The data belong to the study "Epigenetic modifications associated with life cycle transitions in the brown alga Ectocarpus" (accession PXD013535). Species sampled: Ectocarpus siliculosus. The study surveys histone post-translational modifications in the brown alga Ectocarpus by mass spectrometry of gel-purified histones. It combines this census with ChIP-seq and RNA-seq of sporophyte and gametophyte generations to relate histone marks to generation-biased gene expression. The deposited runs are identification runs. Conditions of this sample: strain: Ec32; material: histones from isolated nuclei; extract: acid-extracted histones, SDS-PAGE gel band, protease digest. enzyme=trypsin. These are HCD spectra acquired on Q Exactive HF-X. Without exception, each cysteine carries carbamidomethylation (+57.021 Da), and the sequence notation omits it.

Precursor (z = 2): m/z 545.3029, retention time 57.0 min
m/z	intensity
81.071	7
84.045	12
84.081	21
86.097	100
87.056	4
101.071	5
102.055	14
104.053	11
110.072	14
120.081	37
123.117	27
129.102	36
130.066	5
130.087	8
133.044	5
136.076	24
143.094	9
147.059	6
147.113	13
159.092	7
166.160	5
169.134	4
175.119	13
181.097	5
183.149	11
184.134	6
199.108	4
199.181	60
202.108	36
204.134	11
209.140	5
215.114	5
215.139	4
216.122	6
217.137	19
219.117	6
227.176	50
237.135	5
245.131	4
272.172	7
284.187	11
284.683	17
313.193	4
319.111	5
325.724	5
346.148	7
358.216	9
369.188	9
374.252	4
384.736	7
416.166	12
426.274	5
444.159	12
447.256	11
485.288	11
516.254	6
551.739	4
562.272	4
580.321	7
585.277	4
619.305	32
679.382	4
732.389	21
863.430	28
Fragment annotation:
- Imm-L/I, 86.097
- a2, 199.181
- b2, 227.176
- y1-H2O, 129.102
- y7, 619.305
- y9, 863.430
- y8, 732.389
- Imm-K-NH3, 84.081
- internal-LM-CO, 217.137
- y1, 147.113
- Imm-M, 104.053
- y5, 447.256
- y2, 204.134
- b3, 358.216
- y1-NH3, 130.087
- internal-LM, 245.131
Suggested sequence: LLMIGDSGVGK, probability 0.99
Modifications: none
Precursor error: +1.2 ppm
Backbone bonds with an ion: 6 of 10
Precursor neutral mass: 1088.591 Da
Residues whose order the peaks leave open: G5-D6, S7-V9